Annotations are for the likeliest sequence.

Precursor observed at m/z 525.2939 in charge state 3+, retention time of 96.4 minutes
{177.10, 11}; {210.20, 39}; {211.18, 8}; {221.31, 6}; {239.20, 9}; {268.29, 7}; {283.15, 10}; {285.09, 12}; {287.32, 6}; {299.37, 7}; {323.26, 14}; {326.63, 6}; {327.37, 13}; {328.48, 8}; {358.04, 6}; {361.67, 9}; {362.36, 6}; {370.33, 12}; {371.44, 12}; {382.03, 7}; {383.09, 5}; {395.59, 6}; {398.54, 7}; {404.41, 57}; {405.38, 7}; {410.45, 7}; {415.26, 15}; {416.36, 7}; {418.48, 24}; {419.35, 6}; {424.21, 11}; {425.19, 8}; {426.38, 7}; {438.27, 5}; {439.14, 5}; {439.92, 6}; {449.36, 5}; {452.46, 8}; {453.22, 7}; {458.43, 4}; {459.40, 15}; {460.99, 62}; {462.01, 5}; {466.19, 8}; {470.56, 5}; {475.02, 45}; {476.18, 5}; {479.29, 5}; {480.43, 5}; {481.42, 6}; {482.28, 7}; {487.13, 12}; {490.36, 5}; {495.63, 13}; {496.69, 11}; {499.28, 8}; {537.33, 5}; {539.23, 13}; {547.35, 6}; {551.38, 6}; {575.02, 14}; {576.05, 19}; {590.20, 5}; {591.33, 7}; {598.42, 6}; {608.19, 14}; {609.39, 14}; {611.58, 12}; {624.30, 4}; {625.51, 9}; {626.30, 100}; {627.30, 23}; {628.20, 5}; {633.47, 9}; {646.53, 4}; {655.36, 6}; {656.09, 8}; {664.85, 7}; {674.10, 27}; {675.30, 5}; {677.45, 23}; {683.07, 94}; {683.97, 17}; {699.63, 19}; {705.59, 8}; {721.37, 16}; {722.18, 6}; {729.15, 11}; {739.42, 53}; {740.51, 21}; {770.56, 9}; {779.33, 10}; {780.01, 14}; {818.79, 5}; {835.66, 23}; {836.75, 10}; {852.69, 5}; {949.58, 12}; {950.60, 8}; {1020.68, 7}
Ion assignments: 626.30 -> y5, 739.42 -> y6 +L, 370.33 -> y6++, 285.09 -> y7+++ +L, 475.02 -> b8++, 537.33 -> y4-H2O, 627.30 -> y5 iso1, 740.51 -> y6 iso1
Suggested sequence: RFAYPSLLASHRR [65%]

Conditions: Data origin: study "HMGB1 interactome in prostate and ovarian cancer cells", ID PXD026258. The sample comes from Homo sapiens. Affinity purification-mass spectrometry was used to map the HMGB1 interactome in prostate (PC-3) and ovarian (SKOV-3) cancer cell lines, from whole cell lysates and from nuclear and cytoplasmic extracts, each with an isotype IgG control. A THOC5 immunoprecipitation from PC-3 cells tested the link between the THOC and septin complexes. Experimental condition: strain: PC-3; material: cancer cells; treatment: anti-THOC5 immunoprecipitation. Peptides were generated by digestion with trypsin. MS/MS on LTQ Orbitrap Velos, fragmentation by CID. Fragments were measured at unit resolution, so match them within 0.5 m/z.